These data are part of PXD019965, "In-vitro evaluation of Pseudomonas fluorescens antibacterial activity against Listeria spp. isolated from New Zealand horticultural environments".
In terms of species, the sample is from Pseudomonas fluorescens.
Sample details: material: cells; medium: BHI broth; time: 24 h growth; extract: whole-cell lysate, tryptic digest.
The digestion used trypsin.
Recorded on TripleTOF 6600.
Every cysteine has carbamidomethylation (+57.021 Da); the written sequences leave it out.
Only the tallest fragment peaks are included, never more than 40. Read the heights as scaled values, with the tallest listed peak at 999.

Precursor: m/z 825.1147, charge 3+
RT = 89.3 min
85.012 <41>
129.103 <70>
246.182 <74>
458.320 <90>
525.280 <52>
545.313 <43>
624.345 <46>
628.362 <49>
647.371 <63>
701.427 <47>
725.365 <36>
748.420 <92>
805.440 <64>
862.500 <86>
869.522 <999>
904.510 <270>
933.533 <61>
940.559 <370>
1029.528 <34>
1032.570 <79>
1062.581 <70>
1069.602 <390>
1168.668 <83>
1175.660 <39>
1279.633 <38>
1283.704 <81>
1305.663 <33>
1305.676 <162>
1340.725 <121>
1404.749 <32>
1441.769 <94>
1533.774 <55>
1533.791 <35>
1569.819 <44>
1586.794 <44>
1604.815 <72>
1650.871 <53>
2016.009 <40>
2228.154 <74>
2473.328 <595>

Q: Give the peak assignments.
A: 246.182 y(2), 525.280 internal PAGWI, 624.345 internal PAGWIV, 647.371 b(5), 701.427 y(6), 748.420 b(6), 805.440 b(7), 869.522 y(8), 904.510 b(8), 940.559 y(9), 1032.570 b(9), 1069.602 y(10), 1168.668 y(11), 1283.704 y(12), 1305.663 b(12), 1340.725 y(13), 1404.749 b(13), 1441.769 y(14), 1533.774 b(14), 1569.819 y(15), 1586.794 b(15)-H2O, 1604.815 b(15), 1650.871 y(16)-H2O, 2016.009 b(19), 2228.154 b(21), 2473.328 p

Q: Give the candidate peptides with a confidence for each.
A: {"LYKELTGVQTGDVEAPAGWIVKV": 0.99}

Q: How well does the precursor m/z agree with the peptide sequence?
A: That is an error of -1.7 ppm, since the calculated m/z is 825.1161.

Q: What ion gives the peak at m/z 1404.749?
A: Identity of m/z 1404.749: b(13) - the first 13 residues (LYKELTGVQTGDV), charge 1+.